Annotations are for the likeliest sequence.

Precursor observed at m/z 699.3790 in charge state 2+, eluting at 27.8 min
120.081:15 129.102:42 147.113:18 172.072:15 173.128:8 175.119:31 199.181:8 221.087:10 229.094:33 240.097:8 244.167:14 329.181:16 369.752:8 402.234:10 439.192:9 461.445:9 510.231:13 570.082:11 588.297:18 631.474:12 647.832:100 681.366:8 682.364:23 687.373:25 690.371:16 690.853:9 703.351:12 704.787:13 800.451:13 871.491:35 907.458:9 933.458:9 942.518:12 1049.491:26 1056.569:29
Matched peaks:
  147.113 y1
  244.167 y2
  402.234 y4
  588.297 y6
  687.373 y7
  800.451 y8
  871.491 y9
  942.518 y10
  1056.569 y11
  172.072 b2
  229.094 b3
  129.102 y1-H2O
  439.192 b5-NH3
  510.231 b6-NH3
  690.371 precursor-H2O 2+
  690.853 precursor-NH3 2+
Plausible peptides:
#1 NGGLNAAIVGQ(deam)SAPK [0.90]
Molecular formula: C59H100N18O21; Theoretical neutral mass: 1396.7310 Da; Error: +8.9 ppm; Share of listed intensity explained: 48%; Bond coverage: 11 of 14; Residues the ladder does not order: N1-G2, G10-Q11, S12-A13

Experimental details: Proteolysis: trypsin. Fragmentation was carried out by HCD, with LTQ Orbitrap Elite as the instrument.